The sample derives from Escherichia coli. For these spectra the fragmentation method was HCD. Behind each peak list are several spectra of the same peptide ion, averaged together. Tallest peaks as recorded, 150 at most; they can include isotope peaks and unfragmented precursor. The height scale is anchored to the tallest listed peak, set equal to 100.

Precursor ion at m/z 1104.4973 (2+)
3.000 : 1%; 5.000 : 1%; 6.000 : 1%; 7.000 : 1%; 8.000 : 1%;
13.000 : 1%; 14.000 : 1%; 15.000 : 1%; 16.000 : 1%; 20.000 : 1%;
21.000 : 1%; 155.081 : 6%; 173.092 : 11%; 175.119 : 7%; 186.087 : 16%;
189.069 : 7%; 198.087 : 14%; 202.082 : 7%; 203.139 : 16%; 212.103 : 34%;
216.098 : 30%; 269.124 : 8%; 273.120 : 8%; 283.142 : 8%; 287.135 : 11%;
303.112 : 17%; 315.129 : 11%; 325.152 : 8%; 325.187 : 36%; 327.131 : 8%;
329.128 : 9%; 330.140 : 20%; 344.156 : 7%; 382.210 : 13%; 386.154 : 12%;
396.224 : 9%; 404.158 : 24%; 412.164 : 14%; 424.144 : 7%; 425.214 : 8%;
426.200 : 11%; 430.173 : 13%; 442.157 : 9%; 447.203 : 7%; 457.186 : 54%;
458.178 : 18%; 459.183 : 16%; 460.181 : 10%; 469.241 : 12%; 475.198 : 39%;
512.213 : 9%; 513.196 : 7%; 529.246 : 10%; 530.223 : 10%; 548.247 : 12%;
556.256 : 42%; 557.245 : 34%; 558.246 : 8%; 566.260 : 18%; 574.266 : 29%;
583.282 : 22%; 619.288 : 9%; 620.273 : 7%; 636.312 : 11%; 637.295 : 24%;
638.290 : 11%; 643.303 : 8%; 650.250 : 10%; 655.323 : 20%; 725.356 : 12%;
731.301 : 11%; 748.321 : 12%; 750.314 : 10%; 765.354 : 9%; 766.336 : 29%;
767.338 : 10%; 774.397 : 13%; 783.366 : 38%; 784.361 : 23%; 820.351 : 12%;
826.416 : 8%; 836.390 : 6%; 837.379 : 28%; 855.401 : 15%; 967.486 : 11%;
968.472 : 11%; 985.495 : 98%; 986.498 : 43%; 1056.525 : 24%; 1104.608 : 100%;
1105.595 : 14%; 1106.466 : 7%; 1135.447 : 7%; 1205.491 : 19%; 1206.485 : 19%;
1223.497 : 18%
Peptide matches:
- GMNTAVGDEGGYAPNLGSNAEAL	highly likely, 90%
PTMs: none
Explained intensity: 53%
Cleavages seen: 9 of 22
Protein: Enolase (eno, P0A6P9)
Position in protein: 201-223
Residues whose order the peaks leave open: G1-M2, G7-Y12, P14-N15, L16-E21, A22-L23
Assigned peaks:
mz,ion
155.08,internal TA-H2O
173.09,internal TA
186.09,internal NA
189.07,b2
198.09,internal NT-H2O
202.08,internal SN
203.14,y2
212.10,internal PN
216.10,internal NT
269.12,internal NTA-H2O
273.12,internal SNA
283.14,internal APN
287.14,internal NTA
303.11,b3
315.13,internal NAE
325.19,internal PNL
330.14,internal GSNA
382.21,internal PNLG
396.22,internal APNL
404.16,b4
447.20,a5
457.19,b5-H2O
469.24,internal PNLGS
475.20,b5
556.26,b6-H2O
574.27,b6
583.28,internal PNLGSN
643.30,y7-H2O
774.40,y8
967.49,y10-H2O
968.47,y10-NH3
985.50,y10
986.50,y10 13C
1056.53,y11
1135.45,b12-NH3
1205.49,b13-H2O
1206.49,b13-H2O 13C
1223.50,b13